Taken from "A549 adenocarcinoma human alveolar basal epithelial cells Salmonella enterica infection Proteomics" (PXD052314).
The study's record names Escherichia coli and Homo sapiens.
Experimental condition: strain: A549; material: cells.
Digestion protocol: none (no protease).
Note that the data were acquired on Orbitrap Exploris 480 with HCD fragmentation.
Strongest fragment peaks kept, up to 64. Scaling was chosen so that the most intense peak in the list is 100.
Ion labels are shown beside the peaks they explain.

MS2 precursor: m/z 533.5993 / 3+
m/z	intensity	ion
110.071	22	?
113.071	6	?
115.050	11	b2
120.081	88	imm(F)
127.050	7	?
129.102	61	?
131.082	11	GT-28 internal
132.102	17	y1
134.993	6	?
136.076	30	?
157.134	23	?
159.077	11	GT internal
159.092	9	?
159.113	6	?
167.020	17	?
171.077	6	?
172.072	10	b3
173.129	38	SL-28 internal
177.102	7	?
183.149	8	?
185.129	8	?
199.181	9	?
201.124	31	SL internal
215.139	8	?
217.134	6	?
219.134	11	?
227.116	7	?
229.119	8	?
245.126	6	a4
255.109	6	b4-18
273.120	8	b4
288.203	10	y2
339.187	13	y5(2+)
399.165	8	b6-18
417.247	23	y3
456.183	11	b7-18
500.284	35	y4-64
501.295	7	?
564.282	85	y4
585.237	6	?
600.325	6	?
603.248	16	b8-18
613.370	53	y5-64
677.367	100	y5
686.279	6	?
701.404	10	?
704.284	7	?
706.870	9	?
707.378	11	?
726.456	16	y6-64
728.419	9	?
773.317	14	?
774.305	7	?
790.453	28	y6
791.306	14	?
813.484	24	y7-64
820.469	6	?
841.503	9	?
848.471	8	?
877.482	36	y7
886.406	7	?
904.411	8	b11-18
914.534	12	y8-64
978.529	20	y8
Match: GGGTGSGFTSLLM(+15.99)ERL
Probability correct: 99%
Molecular formula: C67H111N19O24S | Calculated mass: 1597.7770 Da | Mass error: -0.6 ppm | Explained intensity: 65% | Bond coverage: 11 of 15 | Residues whose order the peaks leave open: G5-F8